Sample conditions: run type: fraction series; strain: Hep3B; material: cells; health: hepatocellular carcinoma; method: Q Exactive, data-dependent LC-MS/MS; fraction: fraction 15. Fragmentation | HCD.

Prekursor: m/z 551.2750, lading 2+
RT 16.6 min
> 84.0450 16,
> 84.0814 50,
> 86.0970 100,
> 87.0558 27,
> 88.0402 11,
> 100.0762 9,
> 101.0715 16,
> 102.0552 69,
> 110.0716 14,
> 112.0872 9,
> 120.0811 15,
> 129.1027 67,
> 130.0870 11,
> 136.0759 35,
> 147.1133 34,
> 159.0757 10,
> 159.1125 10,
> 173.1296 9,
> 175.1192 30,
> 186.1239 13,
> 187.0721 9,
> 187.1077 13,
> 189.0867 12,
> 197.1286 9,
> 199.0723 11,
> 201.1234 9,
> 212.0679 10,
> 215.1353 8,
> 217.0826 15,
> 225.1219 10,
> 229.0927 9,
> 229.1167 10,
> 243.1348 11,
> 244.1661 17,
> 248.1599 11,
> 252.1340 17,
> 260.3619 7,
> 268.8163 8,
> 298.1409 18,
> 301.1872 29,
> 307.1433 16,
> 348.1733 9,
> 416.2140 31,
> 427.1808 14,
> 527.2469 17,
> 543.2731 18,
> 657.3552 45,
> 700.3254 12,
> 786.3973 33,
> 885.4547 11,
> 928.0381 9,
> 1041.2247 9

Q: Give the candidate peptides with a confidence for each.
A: ESVELQN[Deamidated]GPK (confidence 0.99)

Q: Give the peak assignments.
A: 86.0970 is L/I immonium | 102.0552 is a1 | 129.1027 is y1-H2O | 84.0814 is K-NH3 immonium | 657.3552 is y6 | 147.1133 is y1 | 786.3973 is y7 | 416.2140 is y4 | 301.1872 is y3 | 298.1409 is b3-H2O | 527.2469 is y5-NH3 | 244.1661 is y2 | 84.0450 is E-H2O immonium | 101.0715 is Q immonium | 217.0826 is b2 | 427.1808 is b4-H2O | 187.1077 is int(SV) | 189.0867 is a2 | 199.0723 is b2-H2O | 130.0870 is y1-NH3 | 885.4547 is y8 | 243.1348 is int(EL) | 159.1125 is int(SV-CO) | 229.1167 is int(VE) | 225.1219 is int(EL-H2O) | 201.1234 is int(VE-CO)

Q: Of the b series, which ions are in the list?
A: b2.